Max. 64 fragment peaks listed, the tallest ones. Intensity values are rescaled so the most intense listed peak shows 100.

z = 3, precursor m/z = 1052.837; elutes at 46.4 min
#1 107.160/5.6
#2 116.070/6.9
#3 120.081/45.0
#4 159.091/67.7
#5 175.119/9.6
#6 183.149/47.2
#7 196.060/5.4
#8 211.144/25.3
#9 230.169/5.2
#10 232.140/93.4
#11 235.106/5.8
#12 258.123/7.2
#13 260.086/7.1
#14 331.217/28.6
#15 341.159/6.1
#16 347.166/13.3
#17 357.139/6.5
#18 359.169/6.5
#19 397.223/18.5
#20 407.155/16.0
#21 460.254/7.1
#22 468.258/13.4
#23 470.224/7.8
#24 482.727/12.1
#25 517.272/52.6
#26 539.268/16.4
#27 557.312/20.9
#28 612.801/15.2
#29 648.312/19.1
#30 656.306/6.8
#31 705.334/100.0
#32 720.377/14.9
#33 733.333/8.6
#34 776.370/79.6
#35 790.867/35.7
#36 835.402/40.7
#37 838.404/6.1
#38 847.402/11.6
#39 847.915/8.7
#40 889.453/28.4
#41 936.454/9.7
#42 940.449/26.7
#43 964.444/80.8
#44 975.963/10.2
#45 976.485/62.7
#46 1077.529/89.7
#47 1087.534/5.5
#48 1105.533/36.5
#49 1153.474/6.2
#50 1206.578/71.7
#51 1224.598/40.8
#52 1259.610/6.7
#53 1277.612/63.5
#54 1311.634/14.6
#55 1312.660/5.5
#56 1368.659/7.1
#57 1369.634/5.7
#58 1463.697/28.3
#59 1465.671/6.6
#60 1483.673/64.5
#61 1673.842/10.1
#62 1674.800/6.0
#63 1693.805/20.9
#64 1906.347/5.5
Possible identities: {"(tmt)-TPEYDELFSGDPIWATESLAGMGLDGR": "high, 90%"}
Modified residues: a TMT 6/10/11-plex tag on the N-terminus | Theoretical neutral mass: 3155.4960 Da | Share of listed intensity explained: 87% | Bonds covered: 24 of 26 | Neutral mass: 3155.489 Da | Order not shown by the fragments: P2-E3, P12-I13
Fragment matches:
175.119 → y1
232.140 → y2
347.166 → y3
460.254 → y4
517.272 → y5
648.312 → y6
705.334 → y7
776.370 → y8
889.453 → y9
976.485 → y10
1105.533 → y11
1206.578 → y12
1277.612 → y13
1463.697 → y14
1673.842 → y16
331.217 → b1
557.312 → b3
720.377 → b4
835.402 → b5
964.444 → b6
1077.529 → b7
1224.598 → b8
1311.634 → b9
1368.659 → b10
1483.673 → b11
1693.805 → b13
1259.610 → y13-H2O
1465.671 → b11-H2O
936.454 → a6
183.149 → internal-PI-CO
211.144 → internal-PI
235.106 → internal-FS
258.123 → internal-WA
260.086 → internal-SGD
341.159 → internal-WAT-H2O
357.139 → internal-SGDP
359.169 → internal-WAT
397.223 → internal-PIW
407.155 → internal-FSGD
468.258 → internal-PIWA
120.081 → imm(F)
159.091 → imm(W)
230.169 → cleaved tag

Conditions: TMT-labelled peptides; LC-MS/MS with Top10 HCD, isolation window 2, stepped collision energy 45, 60 min gradient. The digest was prepared with trypsin. Peptides were fragmented with HCD.